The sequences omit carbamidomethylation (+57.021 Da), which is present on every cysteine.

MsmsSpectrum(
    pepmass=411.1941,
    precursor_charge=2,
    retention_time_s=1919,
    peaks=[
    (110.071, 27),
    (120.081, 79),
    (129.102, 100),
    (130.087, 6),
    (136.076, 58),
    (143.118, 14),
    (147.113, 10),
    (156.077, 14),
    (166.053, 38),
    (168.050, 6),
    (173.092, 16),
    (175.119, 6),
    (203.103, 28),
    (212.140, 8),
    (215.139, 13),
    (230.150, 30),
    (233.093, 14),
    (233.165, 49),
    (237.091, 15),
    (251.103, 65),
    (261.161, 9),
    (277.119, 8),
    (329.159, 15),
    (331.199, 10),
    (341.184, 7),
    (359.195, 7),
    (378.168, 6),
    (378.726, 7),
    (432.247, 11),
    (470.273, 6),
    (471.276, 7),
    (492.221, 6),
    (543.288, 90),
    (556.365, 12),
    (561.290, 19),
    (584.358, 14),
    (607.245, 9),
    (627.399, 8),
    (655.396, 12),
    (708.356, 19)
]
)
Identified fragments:
m/z 215.139: y2 +PV
m/z 543.288: y5 +GRD
m/z 492.221: b4
m/z 607.245: b5 +D
m/z 251.103: a2
m/z 329.159: internal GRD
m/z 136.076: imm Y
Leading candidate: DYGRDPV
How sure: 80%
Observed mass: 820.374 Da

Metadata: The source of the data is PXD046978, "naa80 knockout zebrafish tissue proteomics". Sample species: Danio rerio. Tissue lysis in NP-40 buffer, reduction/alkylation, protein aggregation capture on magnetic beads, trypsin/LysC digestion, C18 desalting; nanoLC 50 cm C18, 195 min gradient, Orbitrap Exploris 480 DDA Top15 HCD. Sample details: material: gut; genotype: wild type. The proteins were cleaved with trypsin. The instrument in this experiment was Orbitrap Exploris 480; ions were fragmented by HCD.